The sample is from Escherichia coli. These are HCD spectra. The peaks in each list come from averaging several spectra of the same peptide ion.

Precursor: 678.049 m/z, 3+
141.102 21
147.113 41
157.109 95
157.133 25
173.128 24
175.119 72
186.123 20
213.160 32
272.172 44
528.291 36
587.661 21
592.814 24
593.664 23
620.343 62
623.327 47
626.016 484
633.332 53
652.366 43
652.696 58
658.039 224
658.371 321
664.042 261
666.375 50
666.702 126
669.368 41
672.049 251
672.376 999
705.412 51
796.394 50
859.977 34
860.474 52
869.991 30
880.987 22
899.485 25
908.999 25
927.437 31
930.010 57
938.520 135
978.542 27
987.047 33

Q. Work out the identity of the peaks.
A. {"175.119": "y1 +R", "272.172": "y2 +P", "705.412": "y11(2+)", "869.991": "y14(2+) +SIE", "938.520": "y15(2+) +H", "626.016": "y15(3+)", "623.327": "b5", "528.291": "b8(2+) +YLR", "592.814": "b9(2+) +E", "880.987": "b14(2+)", "157.109": "y1-H2O", "930.010": "y15-NH3(2+)", "672.049": "prec-H2O(3+)", "672.376": "prec-NH3(3+)"}

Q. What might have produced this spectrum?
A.
* RHSIEYLREVAHLRPR [very strong, 99%]